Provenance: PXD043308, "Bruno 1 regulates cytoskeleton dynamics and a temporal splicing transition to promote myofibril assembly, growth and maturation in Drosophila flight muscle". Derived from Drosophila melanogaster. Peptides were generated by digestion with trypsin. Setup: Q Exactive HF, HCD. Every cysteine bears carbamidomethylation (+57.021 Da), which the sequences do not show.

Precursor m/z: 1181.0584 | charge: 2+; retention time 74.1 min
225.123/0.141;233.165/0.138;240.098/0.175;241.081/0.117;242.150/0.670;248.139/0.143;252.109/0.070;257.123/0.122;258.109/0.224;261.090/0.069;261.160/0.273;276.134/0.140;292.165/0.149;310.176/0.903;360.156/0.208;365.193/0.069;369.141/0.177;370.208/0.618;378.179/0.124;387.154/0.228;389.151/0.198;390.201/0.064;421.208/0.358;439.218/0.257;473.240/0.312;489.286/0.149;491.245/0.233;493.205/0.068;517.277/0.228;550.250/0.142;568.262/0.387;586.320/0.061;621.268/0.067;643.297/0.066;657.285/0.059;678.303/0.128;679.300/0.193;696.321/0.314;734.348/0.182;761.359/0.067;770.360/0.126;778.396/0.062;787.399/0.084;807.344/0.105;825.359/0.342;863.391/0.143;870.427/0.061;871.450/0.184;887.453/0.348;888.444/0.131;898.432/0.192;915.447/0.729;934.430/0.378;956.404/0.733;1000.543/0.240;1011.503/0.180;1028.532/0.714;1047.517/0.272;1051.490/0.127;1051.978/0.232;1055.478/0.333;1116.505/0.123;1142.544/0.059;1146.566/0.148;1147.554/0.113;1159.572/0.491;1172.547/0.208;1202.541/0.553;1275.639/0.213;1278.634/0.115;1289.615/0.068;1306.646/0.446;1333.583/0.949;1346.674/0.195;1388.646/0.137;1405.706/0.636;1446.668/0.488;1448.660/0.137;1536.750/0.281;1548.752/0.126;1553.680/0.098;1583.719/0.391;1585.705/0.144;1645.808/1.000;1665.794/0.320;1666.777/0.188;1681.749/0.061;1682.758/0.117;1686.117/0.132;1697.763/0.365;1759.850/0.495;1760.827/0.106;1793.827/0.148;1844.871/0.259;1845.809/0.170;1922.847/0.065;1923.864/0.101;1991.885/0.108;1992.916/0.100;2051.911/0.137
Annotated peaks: 310.176 [y2]; 439.218 [y3]; 568.262 [y4]; 696.321 [y5]; 825.359 [y6]; 956.404 [y7]; 1055.478 [y8]; 1202.541 [y9]; 1333.583 [y10]; 1446.668 [y11]; 1583.719 [y12]; 1697.763 [y13]; 1991.885 [y15]; 242.150 [b2]; 370.208 [b3]; 517.277 [b4]; 778.396 [b6]; 915.447 [b7]; 1028.532 [b8]; 1159.572 [b9]; 1306.646 [b10]; 1405.706 [b11]; 1536.750 [b12]; 1665.794 [b13]; 292.165 [y2-H2O]; 421.208 [y3-H2O]; 550.250 [y4-H2O]; 678.303 [y5-H2O]; 679.300 [y5-NH3]; 807.344 [y6-H2O]; 1051.490 [y16-H2O²⁺]; 1051.978 [y16-NH3²⁺]; 225.123 [b2-NH3]; 761.359 [b6-NH3]; 1011.503 [b8-NH3]; 1142.544 [b9-NH3]; 1289.615 [b10-NH3]; 489.286 [a4]; 887.453 [a7]; 1000.543 [a8]; 1172.547 [prec-NH3²⁺]; 240.098 [int(EQ-H2O)]; 248.139 [int(QF-CO)]; 252.109 [int(NH)]; 257.123 [int(QQ)]; 258.109 [int(EQ)]; 261.090 [int(ME)]; 276.134 [int(QF)]; 360.156 [int(VME)]; 365.193 [int(NHI)]; 369.141 [int(EQE-H2O)]; 387.154 [int(EQE)]; 389.151 [int(MEQ)]
Interpretation: LQQFFNHIMFVMEQEEYK (99%)
Chemical formula: C109H157N25O30S2; Intensity explained: 67%; Backbone bonds with an ion: 15 of 17